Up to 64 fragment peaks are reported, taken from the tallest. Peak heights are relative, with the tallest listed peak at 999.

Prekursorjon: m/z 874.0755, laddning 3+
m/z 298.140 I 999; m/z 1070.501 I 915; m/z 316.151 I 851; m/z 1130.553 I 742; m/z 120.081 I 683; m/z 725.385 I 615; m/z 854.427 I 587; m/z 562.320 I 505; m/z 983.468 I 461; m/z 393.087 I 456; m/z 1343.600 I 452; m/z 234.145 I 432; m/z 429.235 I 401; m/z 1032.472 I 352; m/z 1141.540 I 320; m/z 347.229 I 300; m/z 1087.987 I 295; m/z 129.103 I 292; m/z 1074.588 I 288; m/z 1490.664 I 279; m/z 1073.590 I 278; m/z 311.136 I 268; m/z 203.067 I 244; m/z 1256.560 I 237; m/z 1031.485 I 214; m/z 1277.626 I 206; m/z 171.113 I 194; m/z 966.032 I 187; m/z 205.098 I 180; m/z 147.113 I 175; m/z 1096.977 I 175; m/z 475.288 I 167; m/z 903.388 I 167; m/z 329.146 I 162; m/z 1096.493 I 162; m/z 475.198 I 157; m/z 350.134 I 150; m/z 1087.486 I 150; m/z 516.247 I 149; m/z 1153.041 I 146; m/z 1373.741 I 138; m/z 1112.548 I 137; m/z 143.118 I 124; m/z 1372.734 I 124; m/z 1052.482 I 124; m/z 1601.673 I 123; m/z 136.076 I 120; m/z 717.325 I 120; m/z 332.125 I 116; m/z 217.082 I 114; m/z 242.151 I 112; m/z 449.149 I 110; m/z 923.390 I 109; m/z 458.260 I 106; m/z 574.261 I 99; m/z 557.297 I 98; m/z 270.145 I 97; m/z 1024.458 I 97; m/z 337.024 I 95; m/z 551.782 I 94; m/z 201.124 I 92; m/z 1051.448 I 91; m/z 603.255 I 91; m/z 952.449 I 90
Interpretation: DSLLQC(cam)ADKVFSDASEEYSQLSK, 99%
PTMs: carbamidomethylation on C6; Precursor error: +1.4 ppm; Share of listed intensity explained: 79%; Backbone bonds with an ion: 20 of 22; Source protein: Transcriptional repressor ILP1 (ILP1, Q9FNN3); Location: 578-600; Protein's organism: Arabidopsis thaliana; Order taken from the database: D1-S2, A7-D8
What each peak is: 298.140 b3-H2O | 1070.501 y9 | 316.151 b3 | 1130.553 b10 | 120.081 Imm-F | 725.385 y6 | 854.427 y7 | 562.320 y5 | 983.468 y8 | 1343.600 y12 | 234.145 y2 | 429.235 b4 | 1032.472 y18^2+ | 1141.540 y10 | 347.229 y3 | 1087.987 y19-NH3^2+ | 129.103 y1-H2O | 1490.664 y13 | 203.067 b2 | 1256.560 y11 | 1031.485 b9 | 1277.626 b11 | 147.113 y1 | 1096.977 y19^2+ M+1 | 475.288 y4 | 903.388 b8 | 1096.493 y19^2+ | 475.198 internal C(cam)ADK | 350.134 internal FSD | 1087.486 y19-H2O^2+ | 516.247 b9^2+ | 1153.041 y20^2+ | 1112.548 b10-H2O | 1052.482 y9-H2O | 136.076 Imm-Y | 717.325 b6 | 332.125 internal FSD-H2O | 217.082 internal SE | 242.151 internal LQ | 458.260 y4-NH3 | 557.297 b5 | 201.124 internal SL | 952.449 y17^2+

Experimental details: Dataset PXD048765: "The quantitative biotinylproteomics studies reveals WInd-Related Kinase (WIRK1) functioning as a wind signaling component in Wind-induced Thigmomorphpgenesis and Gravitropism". The analysed material came from Arabidopsis thaliana. Experimental condition: material: aerial parts; treatment: wind 4 m/s for 5 min; genotype: MKK1-TurboID transgenic. The mass spectrometer used for acquisition was Orbitrap Fusion Lumos.